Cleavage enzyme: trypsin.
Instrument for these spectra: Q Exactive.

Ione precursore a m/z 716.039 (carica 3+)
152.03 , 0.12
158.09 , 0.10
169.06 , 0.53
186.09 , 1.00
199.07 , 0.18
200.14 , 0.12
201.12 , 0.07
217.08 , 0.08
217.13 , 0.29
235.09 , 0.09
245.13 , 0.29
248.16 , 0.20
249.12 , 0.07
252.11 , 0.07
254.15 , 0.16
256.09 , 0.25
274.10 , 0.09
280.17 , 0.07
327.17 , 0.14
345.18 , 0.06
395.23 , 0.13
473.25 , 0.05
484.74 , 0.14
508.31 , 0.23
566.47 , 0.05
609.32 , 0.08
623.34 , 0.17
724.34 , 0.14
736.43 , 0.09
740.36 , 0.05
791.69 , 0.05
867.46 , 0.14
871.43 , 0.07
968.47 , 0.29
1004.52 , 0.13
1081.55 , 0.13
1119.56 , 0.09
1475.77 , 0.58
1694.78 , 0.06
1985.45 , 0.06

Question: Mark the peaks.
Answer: 248.16 = y2; 395.23 = y3; 508.31 = y4; 623.34 = y5; 736.43 = y6; 867.46 = y7; 1004.52 = y8; 1475.77 = y12; 186.09 = b2; 169.06 = b2-NH3; 158.09 = a2; 199.07 = int. DT-H2O; 217.08 = int. DT; 217.13 = int. PF-CO; 245.13 = int. PF; 249.12 = int. FT; 252.11 = int. NH; 254.15 = int. GVP; 256.09 = int. DTG-H2O; 274.10 = int. DTG; 473.25 = int. MLDL; 609.32 = int. PFLNH; 740.36 = int. PFLNHM

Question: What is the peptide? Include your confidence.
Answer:
- ANIDTGVPFLNHMLDLFTK, secure, 99%

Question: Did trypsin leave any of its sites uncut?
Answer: None were missed.

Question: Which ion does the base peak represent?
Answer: It is b2 at m/z 186.09: the first 2 residues (AN), charge 1+.

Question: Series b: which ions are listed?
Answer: b2.